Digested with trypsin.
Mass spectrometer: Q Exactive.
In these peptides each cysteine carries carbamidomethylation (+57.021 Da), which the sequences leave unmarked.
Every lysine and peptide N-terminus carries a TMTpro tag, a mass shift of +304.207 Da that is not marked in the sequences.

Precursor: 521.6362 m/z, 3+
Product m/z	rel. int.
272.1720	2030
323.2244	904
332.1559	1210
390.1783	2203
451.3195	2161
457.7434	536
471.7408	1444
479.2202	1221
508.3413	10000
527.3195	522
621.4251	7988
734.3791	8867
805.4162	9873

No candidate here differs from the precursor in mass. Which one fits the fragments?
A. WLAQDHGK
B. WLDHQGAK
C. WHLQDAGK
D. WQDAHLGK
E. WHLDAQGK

The answer is D.

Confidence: 99%
Peaks accounted for: {"y1": 451.3195, "b5++": 471.7408, "y2": 508.3413, "y3": 621.4251, "b3": 734.3791, "b4": 805.4162}